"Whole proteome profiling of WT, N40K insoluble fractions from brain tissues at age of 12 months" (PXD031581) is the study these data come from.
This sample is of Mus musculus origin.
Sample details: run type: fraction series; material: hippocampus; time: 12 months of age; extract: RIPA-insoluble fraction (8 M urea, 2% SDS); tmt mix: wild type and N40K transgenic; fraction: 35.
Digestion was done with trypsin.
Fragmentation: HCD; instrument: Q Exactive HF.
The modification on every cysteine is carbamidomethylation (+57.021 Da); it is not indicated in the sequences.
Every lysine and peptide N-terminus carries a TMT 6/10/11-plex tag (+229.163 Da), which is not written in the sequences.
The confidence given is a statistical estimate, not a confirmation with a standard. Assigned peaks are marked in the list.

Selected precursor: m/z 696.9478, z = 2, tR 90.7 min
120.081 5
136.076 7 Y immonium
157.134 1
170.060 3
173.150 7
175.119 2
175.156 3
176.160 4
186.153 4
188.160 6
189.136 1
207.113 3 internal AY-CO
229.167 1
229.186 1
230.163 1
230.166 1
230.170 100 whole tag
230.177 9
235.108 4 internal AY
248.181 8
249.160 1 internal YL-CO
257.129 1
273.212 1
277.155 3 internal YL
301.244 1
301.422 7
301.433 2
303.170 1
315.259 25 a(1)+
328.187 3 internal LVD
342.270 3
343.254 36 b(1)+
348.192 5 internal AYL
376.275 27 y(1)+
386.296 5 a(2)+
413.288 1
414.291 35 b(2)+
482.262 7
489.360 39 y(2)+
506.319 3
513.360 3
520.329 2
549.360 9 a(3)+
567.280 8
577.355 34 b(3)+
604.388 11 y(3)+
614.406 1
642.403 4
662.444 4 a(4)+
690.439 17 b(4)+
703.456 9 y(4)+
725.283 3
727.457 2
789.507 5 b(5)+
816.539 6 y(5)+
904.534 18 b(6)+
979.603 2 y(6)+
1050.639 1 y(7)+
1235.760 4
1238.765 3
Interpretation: LAYLVDIK (near certain)
Elemental formula: C61[13C]8H115N11[15N]2O16 | Precursor mass error: +1.2 ppm | Backbone bonds with an ion: 7 of 7 | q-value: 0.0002 | Source protein: Intraflagellar transport protein 172 homolog (Ift172, Q6VH22) | Residues: 459-466 | Observed mass: 1391.881 Da | Order not shown by the fragments: none